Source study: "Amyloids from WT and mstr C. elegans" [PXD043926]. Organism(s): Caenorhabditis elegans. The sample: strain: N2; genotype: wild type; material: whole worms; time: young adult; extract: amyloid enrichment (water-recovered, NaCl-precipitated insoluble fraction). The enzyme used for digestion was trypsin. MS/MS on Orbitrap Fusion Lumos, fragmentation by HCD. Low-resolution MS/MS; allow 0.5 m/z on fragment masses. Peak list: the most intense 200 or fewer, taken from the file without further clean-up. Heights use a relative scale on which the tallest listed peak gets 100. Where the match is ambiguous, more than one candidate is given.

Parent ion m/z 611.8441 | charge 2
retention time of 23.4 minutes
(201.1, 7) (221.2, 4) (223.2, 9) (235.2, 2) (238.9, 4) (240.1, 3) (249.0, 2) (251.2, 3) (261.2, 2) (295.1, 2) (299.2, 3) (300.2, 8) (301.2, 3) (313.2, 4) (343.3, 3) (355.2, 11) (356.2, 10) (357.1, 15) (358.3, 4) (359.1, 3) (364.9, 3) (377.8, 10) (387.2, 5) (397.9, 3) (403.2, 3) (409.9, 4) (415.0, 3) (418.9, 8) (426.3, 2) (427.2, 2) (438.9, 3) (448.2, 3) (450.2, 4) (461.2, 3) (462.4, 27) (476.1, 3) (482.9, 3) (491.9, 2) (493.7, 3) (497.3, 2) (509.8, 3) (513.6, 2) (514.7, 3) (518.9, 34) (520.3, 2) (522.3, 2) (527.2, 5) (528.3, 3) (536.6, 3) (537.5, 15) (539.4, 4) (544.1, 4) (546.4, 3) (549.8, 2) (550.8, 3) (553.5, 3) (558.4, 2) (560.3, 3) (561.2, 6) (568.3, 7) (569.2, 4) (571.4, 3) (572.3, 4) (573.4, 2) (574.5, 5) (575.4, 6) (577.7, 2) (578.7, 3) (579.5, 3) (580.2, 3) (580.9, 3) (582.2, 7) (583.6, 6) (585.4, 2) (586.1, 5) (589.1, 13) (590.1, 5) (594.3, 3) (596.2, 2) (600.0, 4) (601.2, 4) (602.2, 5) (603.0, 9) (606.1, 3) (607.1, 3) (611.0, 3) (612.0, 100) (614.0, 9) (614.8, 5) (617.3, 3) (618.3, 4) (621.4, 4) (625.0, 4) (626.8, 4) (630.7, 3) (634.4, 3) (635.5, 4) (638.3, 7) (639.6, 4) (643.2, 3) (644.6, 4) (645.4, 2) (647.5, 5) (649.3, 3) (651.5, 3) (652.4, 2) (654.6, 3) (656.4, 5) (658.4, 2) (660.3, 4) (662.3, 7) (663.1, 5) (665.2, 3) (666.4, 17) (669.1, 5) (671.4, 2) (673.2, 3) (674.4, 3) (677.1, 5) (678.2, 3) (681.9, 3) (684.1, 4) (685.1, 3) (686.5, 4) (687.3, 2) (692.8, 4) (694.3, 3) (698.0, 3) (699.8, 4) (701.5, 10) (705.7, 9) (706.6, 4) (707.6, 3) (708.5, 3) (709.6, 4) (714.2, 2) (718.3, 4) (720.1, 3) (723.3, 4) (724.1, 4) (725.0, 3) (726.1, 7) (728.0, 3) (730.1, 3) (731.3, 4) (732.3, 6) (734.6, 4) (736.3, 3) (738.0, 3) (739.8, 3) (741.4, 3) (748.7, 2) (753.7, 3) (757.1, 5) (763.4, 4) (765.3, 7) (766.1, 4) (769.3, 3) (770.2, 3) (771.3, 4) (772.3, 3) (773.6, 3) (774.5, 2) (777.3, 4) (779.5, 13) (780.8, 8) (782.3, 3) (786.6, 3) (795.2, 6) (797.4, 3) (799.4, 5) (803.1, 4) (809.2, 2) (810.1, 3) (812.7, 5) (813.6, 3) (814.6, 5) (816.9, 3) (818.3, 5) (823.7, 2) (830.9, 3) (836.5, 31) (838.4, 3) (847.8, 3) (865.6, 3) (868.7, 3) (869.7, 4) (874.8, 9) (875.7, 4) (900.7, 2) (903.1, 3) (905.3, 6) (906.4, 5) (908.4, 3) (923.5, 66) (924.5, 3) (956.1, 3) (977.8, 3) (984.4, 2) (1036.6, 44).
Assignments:
666.4 y5
779.5 y6 +L
836.5 y7 +G
418.9 y7++
923.5 y8 +S
462.4 y8++
1036.6 y9 +I
518.9 y9++
568.3 y10++ +V
300.2 b3 +SVI
387.2 b4 +S
686.5 b7 +GLE
426.3 b5-H2O
603.0 parent-H2O++
924.5 y8 13C
Peptide matches:
1. SVISGLESFRK (confidence 0.99)
PTMs: none
Precursor error: +1.6 ppm
Cleavages seen: 7 of 10
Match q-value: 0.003
Order not shown by the fragments: S8-K11